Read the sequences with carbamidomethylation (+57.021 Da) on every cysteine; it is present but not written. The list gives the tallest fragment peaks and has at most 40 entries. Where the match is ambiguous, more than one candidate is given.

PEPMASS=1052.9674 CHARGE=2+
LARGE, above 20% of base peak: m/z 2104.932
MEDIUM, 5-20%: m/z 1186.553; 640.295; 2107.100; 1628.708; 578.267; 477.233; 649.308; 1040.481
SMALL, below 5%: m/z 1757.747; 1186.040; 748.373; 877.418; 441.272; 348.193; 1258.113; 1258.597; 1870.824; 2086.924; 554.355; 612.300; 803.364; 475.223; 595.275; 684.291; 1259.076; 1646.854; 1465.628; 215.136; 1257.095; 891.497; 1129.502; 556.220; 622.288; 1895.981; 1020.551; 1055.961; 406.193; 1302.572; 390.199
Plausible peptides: {"SFLEYYDFYEVACKDR": 0.99}
Monoisotopic mass: 2103.9248 Da
Precursor error: -2.2 ppm
Explained intensity: 75%
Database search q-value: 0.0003
From protein: Ubiquitin-conjugating enzyme E2 Z (UBE2Z, Q9H832)
Protein positions: 274-289
Species: Homo sapiens
Precursor neutral mass: 2103.920 Da
Residues the ladder does not order: S1-F2, D7-F8, C13-R16
Annotation: y4 = 578.267, y5 = 649.308, y6 = 748.373, y7 = 877.418, y8 = 1040.481, y10 = 1302.572, y11 = 1465.628, y12 = 1628.708, y13 = 1757.747, y14 = 1870.824, b3 = 348.193, b4 = 477.233, b5 = 640.295, b6 = 803.364, b5-18 = 622.288, a5 = 612.300, prec = 2104.932, int. FLE = 390.199, int. LEY = 406.193

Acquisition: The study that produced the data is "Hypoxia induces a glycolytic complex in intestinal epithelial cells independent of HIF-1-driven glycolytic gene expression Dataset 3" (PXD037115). The sample is from Homo sapiens. The study asks how hypoxia promotes glycolysis beyond HIF-1-driven transcription of glycolytic enzymes. Rate-limiting glycolytic enzymes were immunoprecipitated from Caco-2 intestinal epithelial cells kept in normoxia or hypoxia (1% O2), and their interactomes were analysed by mass spectrometry. Sample conditions: strain: Caco-2; material: cells. Proteolytic enzyme: trypsin. Recorded on Q Exactive. These are deconvoluted peaks, so an ion of higher charge, the precursor included, can appear at its 1+ m/z.